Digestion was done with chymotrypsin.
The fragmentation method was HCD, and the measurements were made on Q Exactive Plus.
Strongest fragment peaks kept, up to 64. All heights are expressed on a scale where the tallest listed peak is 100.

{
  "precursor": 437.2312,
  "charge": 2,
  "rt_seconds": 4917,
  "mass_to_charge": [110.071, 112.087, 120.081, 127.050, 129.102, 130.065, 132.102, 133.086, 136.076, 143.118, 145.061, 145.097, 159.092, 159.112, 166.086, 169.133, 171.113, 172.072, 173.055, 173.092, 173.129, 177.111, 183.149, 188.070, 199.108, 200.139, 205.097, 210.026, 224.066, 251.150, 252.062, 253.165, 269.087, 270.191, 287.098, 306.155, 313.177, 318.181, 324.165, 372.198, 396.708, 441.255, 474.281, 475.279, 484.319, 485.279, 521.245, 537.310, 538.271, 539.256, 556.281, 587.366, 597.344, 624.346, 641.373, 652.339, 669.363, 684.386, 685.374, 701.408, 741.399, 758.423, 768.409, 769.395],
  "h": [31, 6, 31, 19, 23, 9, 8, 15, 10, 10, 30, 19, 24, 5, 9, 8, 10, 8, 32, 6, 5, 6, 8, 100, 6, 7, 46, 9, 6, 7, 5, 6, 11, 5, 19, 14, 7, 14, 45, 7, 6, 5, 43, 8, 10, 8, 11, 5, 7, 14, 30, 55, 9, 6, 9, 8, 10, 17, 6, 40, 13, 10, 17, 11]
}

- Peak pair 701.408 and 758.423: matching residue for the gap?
  Difference 57.015, in line with glycine (G) (residue mass 57.021).

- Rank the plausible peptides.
  DGNLRLW, 0.99

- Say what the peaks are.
  205.10: y(1), 318.18: y(2), 474.28: y(3), 587.37: y(4), 701.41: y(5), 758.42: y(6), 173.06: b(2), 287.10: b(3), 556.28: b(5), 669.36: b(6), 684.39: y(5)-NH3, 741.40: y(6)-NH3, 269.09: b(3)-H2O, 538.27: b(5)-H2O, 539.26: b(5)-NH3, 652.34: b(6)-NH3, 145.06: a(2), 641.37: a(6), 172.07: int GN, 270.19: int LR, 441.26: int GNLR, 112.09: R-NH3 immonium, 159.09: W immonium

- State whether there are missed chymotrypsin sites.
  2; cleavage was missed after L4 and L6.

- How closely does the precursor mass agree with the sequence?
  Calc. m/z 437.2325, error -3.0 ppm.

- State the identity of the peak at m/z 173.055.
  It is b(2) at m/z 173.055: the first 2 residues (DG), charge 1+.